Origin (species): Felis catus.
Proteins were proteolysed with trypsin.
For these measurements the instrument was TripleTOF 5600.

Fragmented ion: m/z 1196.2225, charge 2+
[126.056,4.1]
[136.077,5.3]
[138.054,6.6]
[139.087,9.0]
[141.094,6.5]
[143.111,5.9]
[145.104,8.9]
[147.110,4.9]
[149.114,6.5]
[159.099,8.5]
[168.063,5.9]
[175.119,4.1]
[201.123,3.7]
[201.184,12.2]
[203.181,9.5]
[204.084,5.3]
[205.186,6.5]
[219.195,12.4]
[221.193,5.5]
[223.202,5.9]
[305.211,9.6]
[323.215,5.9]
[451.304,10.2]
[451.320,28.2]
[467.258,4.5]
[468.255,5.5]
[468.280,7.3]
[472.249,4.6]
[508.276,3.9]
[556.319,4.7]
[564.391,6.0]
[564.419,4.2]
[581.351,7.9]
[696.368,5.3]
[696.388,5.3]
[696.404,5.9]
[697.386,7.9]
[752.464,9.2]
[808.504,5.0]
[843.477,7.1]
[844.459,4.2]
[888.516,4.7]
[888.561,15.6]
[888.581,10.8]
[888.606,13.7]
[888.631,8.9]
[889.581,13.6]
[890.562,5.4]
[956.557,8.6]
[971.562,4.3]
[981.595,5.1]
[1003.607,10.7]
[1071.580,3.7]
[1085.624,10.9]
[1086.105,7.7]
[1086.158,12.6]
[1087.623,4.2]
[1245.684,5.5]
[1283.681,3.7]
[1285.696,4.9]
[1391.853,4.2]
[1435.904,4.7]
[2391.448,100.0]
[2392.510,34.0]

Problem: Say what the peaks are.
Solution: 451.320 y1 | 564.391 y2 | 888.581 y5 | 1003.607 y6 | 1435.904 y7 | 468.280 b1 | 581.351 b2 | 696.388 b3 | 956.557 b5 | 2391.448 p | 136.077 immonium Y | 305.211 cleaved tag

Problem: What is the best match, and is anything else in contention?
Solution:
1. [+304.2054]-YLDFLK[+304.2054]DPNLIK[+304.2054]	0.99